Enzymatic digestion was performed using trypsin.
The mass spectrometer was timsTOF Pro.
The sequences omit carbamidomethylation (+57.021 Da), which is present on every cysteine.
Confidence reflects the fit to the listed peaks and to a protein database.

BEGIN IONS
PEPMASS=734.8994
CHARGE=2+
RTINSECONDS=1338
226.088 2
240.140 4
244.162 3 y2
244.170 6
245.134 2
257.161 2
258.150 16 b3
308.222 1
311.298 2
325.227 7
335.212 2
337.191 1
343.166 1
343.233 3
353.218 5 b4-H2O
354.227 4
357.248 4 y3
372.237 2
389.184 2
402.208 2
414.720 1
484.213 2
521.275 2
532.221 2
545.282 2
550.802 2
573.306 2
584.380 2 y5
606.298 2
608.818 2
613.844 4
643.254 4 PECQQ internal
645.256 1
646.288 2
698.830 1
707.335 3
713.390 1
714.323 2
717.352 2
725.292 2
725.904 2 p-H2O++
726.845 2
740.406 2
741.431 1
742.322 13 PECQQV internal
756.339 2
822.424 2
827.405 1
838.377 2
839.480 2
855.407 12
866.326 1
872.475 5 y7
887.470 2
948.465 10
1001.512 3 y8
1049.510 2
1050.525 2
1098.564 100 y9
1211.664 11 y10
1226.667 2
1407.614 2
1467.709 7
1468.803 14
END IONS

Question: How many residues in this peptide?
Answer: Residues: 13.

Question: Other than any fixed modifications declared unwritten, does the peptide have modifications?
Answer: No reportable modification.

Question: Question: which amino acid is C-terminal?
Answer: That is lysine (K).

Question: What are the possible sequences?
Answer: GLSIPECQQVLPK, secure, 99%

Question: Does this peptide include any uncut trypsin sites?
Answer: No missed sites.

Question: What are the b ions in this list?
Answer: b3.

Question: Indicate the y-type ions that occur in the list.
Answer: y2, y3, y5, y7, y8, y9 and y10.